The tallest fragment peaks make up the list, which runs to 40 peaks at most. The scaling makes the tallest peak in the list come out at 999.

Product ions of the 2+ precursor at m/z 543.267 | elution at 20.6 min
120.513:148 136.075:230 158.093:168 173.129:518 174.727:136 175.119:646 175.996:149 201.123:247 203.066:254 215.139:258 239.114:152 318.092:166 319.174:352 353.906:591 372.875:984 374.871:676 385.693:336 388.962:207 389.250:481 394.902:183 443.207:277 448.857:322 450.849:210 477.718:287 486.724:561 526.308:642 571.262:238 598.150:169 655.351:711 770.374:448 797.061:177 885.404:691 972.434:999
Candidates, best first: {"LSDDEHTLR": 0.99}
PTMs: none
Formula: C44H72N14O18
Protein match: Uncharacterized protein (PTSG_01927, F2TZC9)
Species: Salpingoeca rosetta
What each peak is:
175.12  y(1)
389.25  y(3)
526.31  y(4)
655.35  y(5)
770.37  y(6)
385.69  y(6)++
885.40  y(7)
443.21  y(7)++
972.43  y(8)
486.72  y(8)++
201.12  b(2)
158.09  y(1)-NH3
319.17  y(5)-H2O++
477.72  y(8)-H2O++
173.13  a(2)
203.07  int SD
215.14  int TL
239.11  int HT
318.09  int SDD

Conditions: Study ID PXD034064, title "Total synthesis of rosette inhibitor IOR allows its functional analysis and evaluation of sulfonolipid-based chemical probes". The peptides result from digestion with trypsin.